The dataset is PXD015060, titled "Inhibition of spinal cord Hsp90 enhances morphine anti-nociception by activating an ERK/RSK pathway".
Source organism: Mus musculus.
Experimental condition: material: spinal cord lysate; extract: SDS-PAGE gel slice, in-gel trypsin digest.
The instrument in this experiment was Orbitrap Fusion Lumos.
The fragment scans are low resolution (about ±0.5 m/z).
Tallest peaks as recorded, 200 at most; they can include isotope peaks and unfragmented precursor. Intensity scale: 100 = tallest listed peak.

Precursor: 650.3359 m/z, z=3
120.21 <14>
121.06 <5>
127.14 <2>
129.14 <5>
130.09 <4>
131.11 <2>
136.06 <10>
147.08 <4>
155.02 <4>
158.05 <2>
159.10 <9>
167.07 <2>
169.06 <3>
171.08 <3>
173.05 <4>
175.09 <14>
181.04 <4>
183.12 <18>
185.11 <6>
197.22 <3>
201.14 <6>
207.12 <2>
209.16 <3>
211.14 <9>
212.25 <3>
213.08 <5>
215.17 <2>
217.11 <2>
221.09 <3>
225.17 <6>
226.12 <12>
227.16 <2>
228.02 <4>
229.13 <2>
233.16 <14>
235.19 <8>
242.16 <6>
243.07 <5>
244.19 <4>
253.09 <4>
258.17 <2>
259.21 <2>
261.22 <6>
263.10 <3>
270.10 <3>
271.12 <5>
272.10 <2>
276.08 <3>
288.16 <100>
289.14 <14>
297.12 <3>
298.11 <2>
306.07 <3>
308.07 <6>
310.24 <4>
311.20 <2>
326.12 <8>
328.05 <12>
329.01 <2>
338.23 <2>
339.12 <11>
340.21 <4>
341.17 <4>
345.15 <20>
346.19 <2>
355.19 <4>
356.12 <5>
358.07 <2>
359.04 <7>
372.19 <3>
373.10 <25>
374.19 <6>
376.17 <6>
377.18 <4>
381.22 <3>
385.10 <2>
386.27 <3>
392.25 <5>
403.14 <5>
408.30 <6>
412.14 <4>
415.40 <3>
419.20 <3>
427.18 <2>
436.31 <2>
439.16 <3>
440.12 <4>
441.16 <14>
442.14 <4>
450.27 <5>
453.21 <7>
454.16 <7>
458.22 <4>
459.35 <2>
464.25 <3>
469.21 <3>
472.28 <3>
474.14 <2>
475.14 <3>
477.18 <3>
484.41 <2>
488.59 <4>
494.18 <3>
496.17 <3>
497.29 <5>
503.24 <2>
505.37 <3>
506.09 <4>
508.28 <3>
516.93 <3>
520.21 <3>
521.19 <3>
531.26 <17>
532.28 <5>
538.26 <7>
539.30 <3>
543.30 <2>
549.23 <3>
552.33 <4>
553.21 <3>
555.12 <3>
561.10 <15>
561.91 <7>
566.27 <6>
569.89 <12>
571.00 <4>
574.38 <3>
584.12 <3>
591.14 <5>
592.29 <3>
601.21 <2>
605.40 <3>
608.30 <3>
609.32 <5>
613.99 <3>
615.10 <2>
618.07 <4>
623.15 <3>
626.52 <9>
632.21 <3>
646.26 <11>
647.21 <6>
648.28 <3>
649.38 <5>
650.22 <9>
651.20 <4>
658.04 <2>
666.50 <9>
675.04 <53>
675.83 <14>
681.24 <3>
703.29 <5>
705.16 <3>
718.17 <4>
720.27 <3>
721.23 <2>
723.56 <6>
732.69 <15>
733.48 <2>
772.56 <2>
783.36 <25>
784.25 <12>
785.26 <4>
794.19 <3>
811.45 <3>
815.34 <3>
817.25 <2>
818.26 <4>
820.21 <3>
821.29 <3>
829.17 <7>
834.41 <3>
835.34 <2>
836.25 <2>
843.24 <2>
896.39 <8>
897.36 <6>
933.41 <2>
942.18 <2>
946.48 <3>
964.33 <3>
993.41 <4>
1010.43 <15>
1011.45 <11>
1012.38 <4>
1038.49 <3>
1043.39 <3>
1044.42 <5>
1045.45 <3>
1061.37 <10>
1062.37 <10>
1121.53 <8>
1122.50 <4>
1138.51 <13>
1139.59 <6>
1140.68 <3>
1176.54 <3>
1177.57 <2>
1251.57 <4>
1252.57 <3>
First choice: [-17.0265]-QNFIDPLQNLHDKDLR
Match confidence: very high, 99%
PTMs: ammonia loss on the N-terminus | Mass error: +2.9 ppm | Matched intensity: 35% | Backbone bonds with an ion: 13 of 15 | Protein: Endophilin-A1 (Sh3gl2, Q62420) | Taxon: Mus musculus | Stretches of unproven order: Q1-N2, N9-L10
What each peak is: Imm-F at 120.21 | y1 at 175.09 | b2 at 226.12 | y2 at 288.16 | a3 at 345.15 | b3 at 373.10 | b3 iso1 at 374.19 | y3 at 403.14 | y4 at 531.26 | y4 iso1 at 532.28 | y9++ at 569.89 | b5 at 601.21 | y10++ at 626.52 | y5 at 646.26 | y5 iso1 at 647.21 | y11++ at 675.04 | y12++ at 732.69 | y6 at 783.36 | y6 iso1 at 784.25 | b7 at 811.45 | y8 at 1010.43 | y8 iso1 at 1011.45 | y9 at 1138.51 | y9 iso1 at 1139.59